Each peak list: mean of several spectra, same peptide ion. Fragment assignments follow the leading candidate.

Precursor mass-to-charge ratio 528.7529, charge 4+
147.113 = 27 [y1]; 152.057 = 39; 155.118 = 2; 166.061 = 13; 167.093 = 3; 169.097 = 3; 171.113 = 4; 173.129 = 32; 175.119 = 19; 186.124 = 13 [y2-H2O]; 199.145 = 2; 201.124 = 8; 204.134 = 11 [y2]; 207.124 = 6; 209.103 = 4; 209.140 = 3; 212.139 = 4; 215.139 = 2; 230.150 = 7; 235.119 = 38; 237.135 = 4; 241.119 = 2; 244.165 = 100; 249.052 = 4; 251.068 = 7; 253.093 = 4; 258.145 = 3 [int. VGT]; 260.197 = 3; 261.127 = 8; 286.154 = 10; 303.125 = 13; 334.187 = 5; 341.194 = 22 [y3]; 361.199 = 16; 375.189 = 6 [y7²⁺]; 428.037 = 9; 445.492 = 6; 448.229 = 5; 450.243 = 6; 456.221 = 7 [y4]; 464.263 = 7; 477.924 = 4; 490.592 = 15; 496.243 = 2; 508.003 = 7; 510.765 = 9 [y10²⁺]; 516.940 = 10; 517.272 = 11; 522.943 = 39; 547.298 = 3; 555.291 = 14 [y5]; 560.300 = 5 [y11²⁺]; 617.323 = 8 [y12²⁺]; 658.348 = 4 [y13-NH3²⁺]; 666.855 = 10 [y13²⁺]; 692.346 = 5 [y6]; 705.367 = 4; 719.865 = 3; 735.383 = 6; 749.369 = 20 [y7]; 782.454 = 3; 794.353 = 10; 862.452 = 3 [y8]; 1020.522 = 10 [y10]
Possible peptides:
1. RT(ph)KPH(ph)VNVGTIGHVDHGK | 0.99
Mods: phosphorylation on T2 and phosphorylation on H5; Formula: C84H140N30O30P2; Backbone bonds with an ion: 12 of 17; Residues whose order the peaks leave open: R1-H5, G9-T10

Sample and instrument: Species sampled: Escherichia coli. MS2 fragmentation method: HCD.